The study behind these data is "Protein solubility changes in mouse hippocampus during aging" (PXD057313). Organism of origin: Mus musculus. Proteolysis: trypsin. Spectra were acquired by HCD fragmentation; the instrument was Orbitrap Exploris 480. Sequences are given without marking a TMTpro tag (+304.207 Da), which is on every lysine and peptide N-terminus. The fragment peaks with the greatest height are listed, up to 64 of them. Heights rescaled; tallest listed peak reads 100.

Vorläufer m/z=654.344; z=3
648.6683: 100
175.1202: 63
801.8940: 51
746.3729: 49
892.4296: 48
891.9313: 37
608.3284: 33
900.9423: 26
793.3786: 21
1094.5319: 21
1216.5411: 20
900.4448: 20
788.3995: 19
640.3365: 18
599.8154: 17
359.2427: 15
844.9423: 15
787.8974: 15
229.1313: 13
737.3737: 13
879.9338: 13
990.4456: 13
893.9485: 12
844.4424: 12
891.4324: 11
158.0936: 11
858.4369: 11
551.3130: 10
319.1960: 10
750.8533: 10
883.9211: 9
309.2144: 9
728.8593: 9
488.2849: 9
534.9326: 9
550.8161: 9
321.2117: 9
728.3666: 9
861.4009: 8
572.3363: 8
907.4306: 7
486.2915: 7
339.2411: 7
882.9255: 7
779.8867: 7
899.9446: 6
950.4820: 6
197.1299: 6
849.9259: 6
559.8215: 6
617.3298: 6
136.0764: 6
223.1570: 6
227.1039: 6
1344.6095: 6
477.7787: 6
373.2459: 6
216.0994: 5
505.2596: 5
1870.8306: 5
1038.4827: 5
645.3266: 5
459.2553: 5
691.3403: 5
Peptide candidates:
  RRQPEEDEEELAR, probability 0.99
Modifications: only the fixed ones | Theoretical neutral mass: 1959.9935 Da | Bond coverage: 11 of 12 | Protein match: AP-3 complex subunit delta-1 (Ap3d1, O54774) | Taxon: Mus musculus | Precursor neutral mass: 1960.010 Da
Assigned peaks: y(1)-NH3+ (158.09), y(1)+ (175.12), int(PE) (227.10), y(2)-NH3+ (229.13), b(2)++ (309.21), y(3)+ (359.24), b(3)++ (373.25), b(5)-NH3++ (477.78), b(5)++ (486.29), y(4)+ (488.28), b(6)++ (550.82), b(6)++ isotope (551.31), b(7)-NH3++ (599.82), b(7)++ (608.33), y(5)+ (617.33), p-NH3+++ (648.67), y(6)-H2O+ (728.37), b(9)-NH3++ (728.86), b(9)++ (737.37), y(6)+ (746.37), y(12)++ (750.85), b(10)-NH3++ (793.38), b(10)++ (801.89), b(11)-NH3++ (849.93), b(11)++ (858.44), y(7)+ (861.40), b(12)++ (893.95), y(8)+ (990.45), y(10)+ (1216.54), y(11)+ (1344.61)